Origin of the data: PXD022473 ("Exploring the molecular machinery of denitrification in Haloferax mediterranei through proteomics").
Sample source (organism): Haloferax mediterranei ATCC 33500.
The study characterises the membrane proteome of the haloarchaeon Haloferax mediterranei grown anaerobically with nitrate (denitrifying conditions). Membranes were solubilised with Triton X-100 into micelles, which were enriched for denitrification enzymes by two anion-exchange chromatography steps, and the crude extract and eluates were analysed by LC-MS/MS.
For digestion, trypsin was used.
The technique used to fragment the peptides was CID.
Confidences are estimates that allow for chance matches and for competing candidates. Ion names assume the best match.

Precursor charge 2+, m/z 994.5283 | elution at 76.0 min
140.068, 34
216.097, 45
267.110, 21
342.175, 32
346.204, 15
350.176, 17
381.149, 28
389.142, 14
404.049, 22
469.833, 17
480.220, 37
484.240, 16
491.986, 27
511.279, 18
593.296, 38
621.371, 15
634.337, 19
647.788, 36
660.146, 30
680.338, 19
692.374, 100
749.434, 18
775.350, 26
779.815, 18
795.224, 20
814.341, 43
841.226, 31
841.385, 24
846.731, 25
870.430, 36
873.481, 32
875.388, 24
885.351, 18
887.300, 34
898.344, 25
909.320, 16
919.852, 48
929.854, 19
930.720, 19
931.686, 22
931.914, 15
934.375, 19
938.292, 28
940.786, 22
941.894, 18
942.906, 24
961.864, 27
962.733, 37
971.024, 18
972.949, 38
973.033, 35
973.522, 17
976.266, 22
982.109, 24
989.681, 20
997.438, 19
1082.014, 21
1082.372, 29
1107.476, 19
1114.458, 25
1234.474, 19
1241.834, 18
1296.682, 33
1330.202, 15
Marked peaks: no ion series assigned
Matches: unknown
Observed mass: 1987.042 Da